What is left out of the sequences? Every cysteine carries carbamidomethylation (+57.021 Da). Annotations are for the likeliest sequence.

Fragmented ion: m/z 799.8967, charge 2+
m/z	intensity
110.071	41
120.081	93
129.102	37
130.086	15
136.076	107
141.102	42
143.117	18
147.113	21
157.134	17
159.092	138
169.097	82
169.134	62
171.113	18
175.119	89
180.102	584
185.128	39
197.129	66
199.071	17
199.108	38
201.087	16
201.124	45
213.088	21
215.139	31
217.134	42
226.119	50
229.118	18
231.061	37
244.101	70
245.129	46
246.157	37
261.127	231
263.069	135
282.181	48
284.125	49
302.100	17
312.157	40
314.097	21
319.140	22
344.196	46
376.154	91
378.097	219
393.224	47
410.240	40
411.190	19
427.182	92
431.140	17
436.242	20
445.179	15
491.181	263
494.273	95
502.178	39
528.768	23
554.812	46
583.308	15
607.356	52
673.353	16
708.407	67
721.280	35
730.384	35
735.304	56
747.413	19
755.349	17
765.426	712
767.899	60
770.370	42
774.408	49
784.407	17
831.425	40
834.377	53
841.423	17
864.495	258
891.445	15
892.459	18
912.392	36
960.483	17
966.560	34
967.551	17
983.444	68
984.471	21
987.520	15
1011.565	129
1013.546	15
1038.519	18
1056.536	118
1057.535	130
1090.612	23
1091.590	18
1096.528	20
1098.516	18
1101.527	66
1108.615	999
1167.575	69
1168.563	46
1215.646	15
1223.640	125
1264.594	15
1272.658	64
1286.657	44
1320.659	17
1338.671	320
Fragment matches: y1 (175.119), y2 (246.157), y3 (393.224), y4 (494.273), y5 (607.356), y6 (708.407), y7 (765.426), y8 (864.495), y9 (1011.565), y10 (1108.615), y10++ (554.812), y11 (1223.640), y12 (1338.671), b2 (261.127), b3 (376.154), b4 (491.181), b6 (735.304), b7 (834.377), y7-H2O (747.413), y10-H2O (1090.612), y10-NH3 (1091.590), y12-H2O (1320.659), b2-CH4SO (197.129), b3-CH4SO (312.157), b4-CH4SO (427.182), b7-CH4SO (770.370), p-CH4SO++ (767.899), DP internal (213.088), TI internal (215.139), PF-CO internal (217.134), DD internal (231.061), PF internal (245.129), M[Oxidation]D internal (263.069), PFV internal (344.196), M[Oxidation]DD internal (378.097), imm(F) (120.081)
Potential peptides:
  IM[Oxidation]DDPFVGTITFAR | 0.99
Mass error: -1.4 ppm
Share of listed intensity explained: 62%
Bonds covered: 12 of 13
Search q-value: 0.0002
Order not shown by the fragments: I1-M2

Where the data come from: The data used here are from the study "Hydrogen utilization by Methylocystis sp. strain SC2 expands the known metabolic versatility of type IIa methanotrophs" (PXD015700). The sample was prepared from Methylocystis hydrogenophila. Recorded for this sample: strain: SC2; material: cells. Enzyme: trypsin. Instrument used: Q Exactive.